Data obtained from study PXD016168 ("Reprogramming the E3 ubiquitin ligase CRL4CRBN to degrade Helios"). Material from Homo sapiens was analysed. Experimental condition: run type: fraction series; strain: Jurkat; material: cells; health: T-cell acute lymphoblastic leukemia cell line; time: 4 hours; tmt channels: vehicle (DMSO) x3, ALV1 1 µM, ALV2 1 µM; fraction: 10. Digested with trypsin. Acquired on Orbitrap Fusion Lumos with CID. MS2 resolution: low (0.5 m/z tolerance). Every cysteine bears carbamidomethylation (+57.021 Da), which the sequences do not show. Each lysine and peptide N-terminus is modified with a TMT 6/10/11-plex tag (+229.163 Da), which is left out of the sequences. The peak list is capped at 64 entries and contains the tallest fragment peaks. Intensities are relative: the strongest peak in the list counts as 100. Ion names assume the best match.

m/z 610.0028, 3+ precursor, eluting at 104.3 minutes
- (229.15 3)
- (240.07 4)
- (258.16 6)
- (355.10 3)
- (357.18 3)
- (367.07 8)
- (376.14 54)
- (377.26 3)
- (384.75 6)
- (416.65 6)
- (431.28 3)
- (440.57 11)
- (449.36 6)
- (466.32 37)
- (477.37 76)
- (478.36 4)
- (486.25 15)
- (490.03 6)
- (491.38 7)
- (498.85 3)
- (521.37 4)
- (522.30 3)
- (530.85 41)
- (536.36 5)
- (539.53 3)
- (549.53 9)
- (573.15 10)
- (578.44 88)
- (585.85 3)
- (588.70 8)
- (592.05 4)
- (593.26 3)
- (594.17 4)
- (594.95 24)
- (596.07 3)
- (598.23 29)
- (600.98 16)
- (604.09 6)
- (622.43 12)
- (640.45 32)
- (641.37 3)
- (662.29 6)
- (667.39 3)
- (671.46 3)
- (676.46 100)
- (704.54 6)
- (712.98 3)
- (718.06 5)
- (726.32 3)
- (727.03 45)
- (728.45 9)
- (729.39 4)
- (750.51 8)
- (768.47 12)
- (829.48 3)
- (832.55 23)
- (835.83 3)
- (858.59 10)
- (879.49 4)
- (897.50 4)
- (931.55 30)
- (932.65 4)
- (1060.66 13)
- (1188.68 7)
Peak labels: 376.14 is y1 +K | 477.37 is y2 +T | 640.45 is y3 +Y | 768.47 is y4 +Q | 384.75 is y4++ | 897.50 is y5 +E | 449.36 is y5++ | 498.85 is y6++ +V | 704.54 is b4 | 832.55 is b5 +Q | 931.55 is b6 +V | 466.32 is b6++ | 1060.66 is b7 +E | 530.85 is b7++ | 1188.68 is b8 +Q | 594.95 is b8++ | 676.46 is b9++ +Y | 727.03 is b10++ +T | 622.43 is y3-H2O | 750.51 is y4-H2O | 879.49 is y5-H2O | 585.85 is b8-H2O++ | 667.39 is b9-H2O++ | 377.26 is y1 isotope | 478.36 is y2 isotope | 641.37 is y3 isotope | 932.65 is b6 isotope
Sequences that fit: {"MLTEQVEQYTK": "firm, 99%"}
Formula: C75[13C]8H136N16[15N]2O25S
Calculated mass: 1826.9854 Da
Cleavages seen: 7 of 10
Source protein: Centrosomal protein of 290 kDa (CEP290, O15078)
Residues the ladder does not order: M1-E4